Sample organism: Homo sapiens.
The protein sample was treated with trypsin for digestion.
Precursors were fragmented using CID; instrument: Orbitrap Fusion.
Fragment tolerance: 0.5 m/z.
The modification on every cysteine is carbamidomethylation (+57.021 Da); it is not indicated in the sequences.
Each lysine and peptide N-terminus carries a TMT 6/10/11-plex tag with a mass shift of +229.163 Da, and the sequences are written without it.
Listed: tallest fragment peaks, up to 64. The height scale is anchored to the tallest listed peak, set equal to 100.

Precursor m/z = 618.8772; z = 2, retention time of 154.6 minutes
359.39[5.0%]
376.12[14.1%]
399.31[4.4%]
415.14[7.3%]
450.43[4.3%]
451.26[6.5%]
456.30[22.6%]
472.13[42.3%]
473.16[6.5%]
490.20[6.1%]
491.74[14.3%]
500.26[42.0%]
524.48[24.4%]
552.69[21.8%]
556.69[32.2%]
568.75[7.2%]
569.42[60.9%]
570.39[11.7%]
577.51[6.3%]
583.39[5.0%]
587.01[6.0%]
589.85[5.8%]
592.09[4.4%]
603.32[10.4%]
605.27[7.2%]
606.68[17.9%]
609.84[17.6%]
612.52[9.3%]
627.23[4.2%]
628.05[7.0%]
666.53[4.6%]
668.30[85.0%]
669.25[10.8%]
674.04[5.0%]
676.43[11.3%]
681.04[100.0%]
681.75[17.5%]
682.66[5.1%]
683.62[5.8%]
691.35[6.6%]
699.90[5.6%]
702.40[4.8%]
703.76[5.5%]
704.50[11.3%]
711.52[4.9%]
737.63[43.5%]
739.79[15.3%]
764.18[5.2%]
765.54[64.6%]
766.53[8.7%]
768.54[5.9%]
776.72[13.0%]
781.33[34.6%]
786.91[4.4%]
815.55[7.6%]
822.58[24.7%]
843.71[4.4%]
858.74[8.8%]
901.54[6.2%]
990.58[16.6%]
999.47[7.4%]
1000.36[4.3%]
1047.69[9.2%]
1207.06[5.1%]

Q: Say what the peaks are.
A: y5+ = 415.14, y6+ +G = 472.13, y8+ +PV = 668.30, y9+ +L = 781.33, b2+ +LI = 456.30, b3+ +L = 569.42, b4+ +P = 666.53, b5+ +V = 765.54, b6+ +G = 822.58, b8+ +PA = 990.58, b9+ +G = 1047.69, b7-H2O+ = 901.54, precursor-H2O++ = 609.84, y6+ isotope = 473.16, b3+ isotope = 570.39, y8+ isotope = 669.25, b5+ isotope = 766.53

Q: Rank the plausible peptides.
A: LILPVGPAGGN
Confidence in the match: 0.99
Other contenders: n/a

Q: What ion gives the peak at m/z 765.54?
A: Ion: b5+. m/z: 765.54. Corresponds to the first 5 residues (LILPV), charge 1+.